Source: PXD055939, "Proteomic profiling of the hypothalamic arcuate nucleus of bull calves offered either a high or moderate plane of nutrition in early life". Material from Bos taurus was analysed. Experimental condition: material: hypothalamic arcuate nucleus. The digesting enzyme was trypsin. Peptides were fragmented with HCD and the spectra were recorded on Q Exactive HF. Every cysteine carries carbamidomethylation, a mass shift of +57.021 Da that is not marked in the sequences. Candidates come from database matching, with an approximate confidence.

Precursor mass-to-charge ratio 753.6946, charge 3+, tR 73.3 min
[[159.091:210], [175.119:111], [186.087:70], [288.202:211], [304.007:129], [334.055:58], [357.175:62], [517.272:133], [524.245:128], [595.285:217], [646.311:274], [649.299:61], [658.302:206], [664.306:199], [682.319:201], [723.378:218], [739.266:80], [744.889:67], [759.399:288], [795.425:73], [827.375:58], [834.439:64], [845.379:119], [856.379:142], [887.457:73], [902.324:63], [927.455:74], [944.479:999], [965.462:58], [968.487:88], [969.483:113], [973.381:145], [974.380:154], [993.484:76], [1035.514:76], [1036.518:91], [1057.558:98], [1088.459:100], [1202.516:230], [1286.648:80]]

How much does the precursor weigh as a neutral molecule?
(m/z − 1.00728) × 3 = 2258.062 Da.

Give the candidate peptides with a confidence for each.
HSAEVASYQDNIGQLENDLR
Conf.: firm

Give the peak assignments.
175.119: y1, 186.087: int GQ, 288.202: y2, 357.175: int LEN, 517.272: y4, 524.245: b5, 595.285: b6, 646.311: y5, 649.299: b12-H2O++, 658.302: b12++, 664.306: b7-H2O, 682.319: b7, 759.399: y6, 827.375: b8-H2O, 845.379: b8, 887.457: y7, 927.455: y8-NH3, 944.479: y8, 1057.558: y9, 1088.459: b10, 1202.516: b11, 1286.648: y11

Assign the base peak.
m/z 944.479 = y8; the last 8 residues (GQLENDLR), charge 1+.

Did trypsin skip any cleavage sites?
Zero missed sites.

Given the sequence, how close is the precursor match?
From the calculated m/z, 753.6927, an error of +2.5 ppm follows.

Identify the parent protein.
Alpha-internexin (INA, Q08DH7), residues 347 to 366.